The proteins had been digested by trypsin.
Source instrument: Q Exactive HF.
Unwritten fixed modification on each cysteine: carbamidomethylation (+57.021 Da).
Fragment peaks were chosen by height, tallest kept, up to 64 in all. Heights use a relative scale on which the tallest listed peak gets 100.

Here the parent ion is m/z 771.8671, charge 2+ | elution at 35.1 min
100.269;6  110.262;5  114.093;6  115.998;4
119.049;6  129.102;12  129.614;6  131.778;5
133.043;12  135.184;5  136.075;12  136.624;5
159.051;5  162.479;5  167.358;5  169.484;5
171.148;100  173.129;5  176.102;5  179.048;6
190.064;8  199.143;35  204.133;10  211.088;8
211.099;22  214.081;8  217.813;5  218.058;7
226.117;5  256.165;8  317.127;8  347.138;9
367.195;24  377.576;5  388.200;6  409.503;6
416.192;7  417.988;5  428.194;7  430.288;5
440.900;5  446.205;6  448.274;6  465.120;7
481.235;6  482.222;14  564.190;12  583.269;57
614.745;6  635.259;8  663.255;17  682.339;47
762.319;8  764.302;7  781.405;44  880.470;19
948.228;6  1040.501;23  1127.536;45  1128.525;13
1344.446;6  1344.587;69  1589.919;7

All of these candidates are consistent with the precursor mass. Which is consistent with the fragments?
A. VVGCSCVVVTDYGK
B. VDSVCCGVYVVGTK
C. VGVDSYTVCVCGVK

A, sequence VVGCSCVVVTDYGK. Looking at matched b and y ions, we get 15 for A, 0 for B and 1 for C.

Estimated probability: 99%
Ion assignments:
* 204.133 = y2
* 367.195 = y3
* 482.222 = y4
* 583.269 = y5
* 682.339 = y6
* 781.405 = y7
* 880.470 = y8
* 1040.501 = y9
* 1127.536 = y10
* 1344.587 = y12
* 199.143 = b2
* 256.165 = b3
* 416.192 = b4
* 663.255 = b6
* 762.319 = b7
* 129.102 = y1-H2O
* 171.148 = a2
* 388.200 = a4
* 635.259 = a6
* 190.064 = int. GC-CO
* 218.058 = int. GC
* 317.127 = int. VGC
* 347.138 = int. SCV
* 446.205 = int. SCVV
* 465.120 = int. GCSC
* 133.043 = imm. C(cam)
* 136.075 = imm. Y